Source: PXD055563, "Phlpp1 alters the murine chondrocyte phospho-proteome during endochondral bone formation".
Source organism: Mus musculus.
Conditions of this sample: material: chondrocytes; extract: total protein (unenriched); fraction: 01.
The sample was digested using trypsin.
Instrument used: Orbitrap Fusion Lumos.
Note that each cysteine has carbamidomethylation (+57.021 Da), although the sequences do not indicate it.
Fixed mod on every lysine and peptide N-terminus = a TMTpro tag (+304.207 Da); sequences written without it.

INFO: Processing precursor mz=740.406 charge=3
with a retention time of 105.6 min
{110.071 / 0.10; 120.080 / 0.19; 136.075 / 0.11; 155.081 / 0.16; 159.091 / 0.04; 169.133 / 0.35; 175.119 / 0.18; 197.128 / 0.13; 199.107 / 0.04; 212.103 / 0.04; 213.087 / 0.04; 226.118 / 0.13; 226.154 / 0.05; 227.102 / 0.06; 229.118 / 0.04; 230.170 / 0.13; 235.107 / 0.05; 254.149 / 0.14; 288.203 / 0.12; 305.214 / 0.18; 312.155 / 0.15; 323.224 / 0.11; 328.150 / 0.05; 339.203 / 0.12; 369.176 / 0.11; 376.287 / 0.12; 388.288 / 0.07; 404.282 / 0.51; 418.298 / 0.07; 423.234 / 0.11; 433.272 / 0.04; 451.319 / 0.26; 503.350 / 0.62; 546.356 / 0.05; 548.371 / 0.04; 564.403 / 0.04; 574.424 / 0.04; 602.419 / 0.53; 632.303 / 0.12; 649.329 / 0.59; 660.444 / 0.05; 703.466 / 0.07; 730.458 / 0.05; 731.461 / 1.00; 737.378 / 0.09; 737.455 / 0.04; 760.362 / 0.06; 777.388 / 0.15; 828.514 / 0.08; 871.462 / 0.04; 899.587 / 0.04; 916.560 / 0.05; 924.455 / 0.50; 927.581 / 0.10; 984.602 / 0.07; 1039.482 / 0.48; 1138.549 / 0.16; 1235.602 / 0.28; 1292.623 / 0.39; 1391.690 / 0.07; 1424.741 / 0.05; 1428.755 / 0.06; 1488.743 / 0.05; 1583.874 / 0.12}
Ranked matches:
#1 VVVEPVGPVDFQPETFR (prob. 99%)
Molecular formula: C97[13C]7H160N22[15N]2O29
Calculated mass: 2218.1959 Da
Intensity explained: 80%
Species: Mus musculus
Measured neutral mass: 2218.196 Da
Labelled peaks: {"y(1)": 175.119, "y(3)": 423.234, "y(5)": 649.329, "y(6)": 777.388, "y(7)": 924.455, "y(8)": 1039.482, "y(9)": 1138.549, "y(10)": 1235.602, "y(11)": 1292.623, "y(12)": 1391.690, "y(13)": 1488.743, "b(1)": 404.282, "b(2)": 503.350, "b(3)": 602.419, "b(4)": 731.461, "b(5)": 828.514, "b(6)": 927.581, "b(7)": 984.602, "y(5)-17": 632.303, "y(6)-17": 760.362, "a(1)": 376.287, "a(3)": 574.424, "a(4)": 703.466, "a(6)": 899.587, "GP internal": 155.081, "PV-28 internal": 169.133, "PV internal": 197.128, "EP-28 internal": 199.107, "QP internal": 226.118, "EP internal": 227.102, "VE internal": 229.118, "PVG internal": 254.149, "PVD internal": 312.155, "PET internal": 328.150, "GPVD internal": 369.176, "immonium F": 120.080, "tag ion": 305.214}